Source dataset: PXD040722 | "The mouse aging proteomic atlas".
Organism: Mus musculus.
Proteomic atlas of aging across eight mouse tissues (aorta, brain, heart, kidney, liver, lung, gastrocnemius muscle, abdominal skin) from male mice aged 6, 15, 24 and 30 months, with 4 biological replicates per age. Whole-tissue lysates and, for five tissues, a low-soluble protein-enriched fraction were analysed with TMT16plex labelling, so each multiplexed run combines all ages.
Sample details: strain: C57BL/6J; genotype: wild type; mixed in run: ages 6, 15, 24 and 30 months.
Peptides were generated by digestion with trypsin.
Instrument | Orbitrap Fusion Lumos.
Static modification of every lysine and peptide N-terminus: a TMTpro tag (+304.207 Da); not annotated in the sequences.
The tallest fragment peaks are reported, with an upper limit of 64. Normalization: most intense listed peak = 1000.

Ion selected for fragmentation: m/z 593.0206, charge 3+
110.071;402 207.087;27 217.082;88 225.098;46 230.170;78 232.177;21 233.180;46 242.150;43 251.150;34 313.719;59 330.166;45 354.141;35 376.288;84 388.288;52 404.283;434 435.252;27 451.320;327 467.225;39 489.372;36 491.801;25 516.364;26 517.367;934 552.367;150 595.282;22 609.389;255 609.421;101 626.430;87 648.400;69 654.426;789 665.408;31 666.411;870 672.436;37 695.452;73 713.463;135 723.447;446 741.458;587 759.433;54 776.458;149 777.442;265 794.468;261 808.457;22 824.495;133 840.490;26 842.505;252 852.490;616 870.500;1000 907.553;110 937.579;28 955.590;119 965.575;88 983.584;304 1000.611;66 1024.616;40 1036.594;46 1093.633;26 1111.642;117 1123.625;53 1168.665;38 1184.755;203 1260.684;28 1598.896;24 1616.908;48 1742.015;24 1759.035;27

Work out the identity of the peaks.
y1 +K = 451.32, y2 +T = 552.37, y3 +G = 609.39, y4 +G = 666.41, y5 +Q = 794.47, y6 +L = 907.55, y7 +E = 1036.59, y8 +S = 1123.63, y9 +H = 1260.68, b1 +V = 404.28, b2 +I = 517.37, b3 +H = 654.43, b4 +S = 741.46, b5 +E = 870.50, b6 +L = 983.58, b7 +Q = 1111.64, b8 +G = 1168.67, y4-H2O = 648.40, y5-H2O = 776.46, y5-NH3 = 777.44, b4-H2O = 723.45, b5-H2O = 852.49, b6-H2O = 965.58, b7-H2O = 1093.63, a1 = 376.29, a2 = 489.37, a3 = 626.43, a4 = 713.46, a5 = 842.51, a6 = 955.59, HS-H2O internal = 207.09, SE internal = 217.08, HS internal = 225.10, LQ internal = 242.15, IH internal = 251.15, SEL internal = 330.17, HSE internal = 354.14, IHSE internal = 467.23, imm(H) = 110.07

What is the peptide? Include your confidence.
VIHSELQGGTK [secure, 99%]

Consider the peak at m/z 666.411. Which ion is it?
The peak at m/z 666.411 is assigned to y4, which represents the last 4 residues (GGTK), charge 1+.